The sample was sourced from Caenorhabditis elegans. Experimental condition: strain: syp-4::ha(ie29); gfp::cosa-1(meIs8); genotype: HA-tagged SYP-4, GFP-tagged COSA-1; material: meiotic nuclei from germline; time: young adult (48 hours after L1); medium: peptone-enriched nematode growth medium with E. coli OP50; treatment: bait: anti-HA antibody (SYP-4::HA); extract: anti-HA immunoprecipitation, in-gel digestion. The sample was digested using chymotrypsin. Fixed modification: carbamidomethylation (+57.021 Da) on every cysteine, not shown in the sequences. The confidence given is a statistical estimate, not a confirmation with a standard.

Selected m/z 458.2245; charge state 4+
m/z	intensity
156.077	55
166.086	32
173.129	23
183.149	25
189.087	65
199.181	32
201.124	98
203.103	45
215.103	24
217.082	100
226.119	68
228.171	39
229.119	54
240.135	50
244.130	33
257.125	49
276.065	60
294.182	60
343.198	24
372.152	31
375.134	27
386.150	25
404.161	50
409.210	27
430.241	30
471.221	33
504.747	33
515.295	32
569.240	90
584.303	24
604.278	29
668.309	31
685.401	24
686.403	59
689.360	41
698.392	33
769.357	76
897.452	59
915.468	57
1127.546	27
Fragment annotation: {"166.09": "y1", "294.18": "y2", "409.21": "y3", "569.24": "y4", "668.31": "y5", "769.36": "y6", "897.45": "y7", "1127.55": "y9", "228.17": "b2", "504.75": "y8-H2O²⁺", "343.20": "int(KVD)", "375.13": "int(VDC)", "404.16": "int(CDK)"}
Suggested sequence: VKVDCTTEKTVCDKF
Confidence: very strong, 99%
Chemical formula: C77H128N20O27S2
Intensity explained: 32%
Cleavages seen: 9 of 14
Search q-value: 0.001
Protein match: Protein disulfide-isomerase (pdi-3, G5ED07)
Residues: 76-90
Taxon: Caenorhabditis elegans